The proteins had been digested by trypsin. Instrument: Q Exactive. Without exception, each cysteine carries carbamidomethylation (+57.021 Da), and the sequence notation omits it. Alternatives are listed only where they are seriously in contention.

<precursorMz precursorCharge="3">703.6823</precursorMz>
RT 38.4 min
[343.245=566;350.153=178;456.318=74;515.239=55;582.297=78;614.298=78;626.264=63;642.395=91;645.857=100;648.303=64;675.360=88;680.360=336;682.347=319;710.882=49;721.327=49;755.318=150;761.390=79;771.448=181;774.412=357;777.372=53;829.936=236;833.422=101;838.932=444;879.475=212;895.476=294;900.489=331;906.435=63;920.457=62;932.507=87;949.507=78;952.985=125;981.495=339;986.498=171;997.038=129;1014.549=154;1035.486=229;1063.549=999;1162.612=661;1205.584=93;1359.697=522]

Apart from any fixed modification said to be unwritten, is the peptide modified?
Yes, this peptide carries oxidation on M1.

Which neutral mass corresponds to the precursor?
2108.025 Da, obtained as 3 × (m/z − 1.00728).

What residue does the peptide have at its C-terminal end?
That is lysine (K).

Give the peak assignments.
y4	456.318
y5 +W	642.395
y6 +E	771.448
y7 +E	900.489
y8 +Y	1063.549
y9 +V	1162.612
y10++ +K	645.857
y13++ +GAE	774.412
y14++ +E	838.932
y15++ +I	895.476
y16++ +D	952.985
y17++ +G	981.495
y14-H2O++	829.936
b8-CH4SO	755.318
b10-NH3++	515.239
precursor-CH4SO+++	682.347

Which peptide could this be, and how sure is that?
1) M(+15.99)GDIEGAEKVYEEWLPVK, 0.99

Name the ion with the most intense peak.
The peak at m/z 1063.549 is assigned to y8, which represents the last 8 residues (YEEWLPVK), charge 1+.

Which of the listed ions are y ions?
y4, y5, y6, y7, y8, y9, y10, y13, y14, y15, y16 and y17.

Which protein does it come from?
Pentatricopeptide repeat-containing protein At1g02150 (At1g02150, Q8LPS6), residues 358 to 375; it is shared, with other genes numbering 2.

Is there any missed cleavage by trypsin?
1 in total, after K9.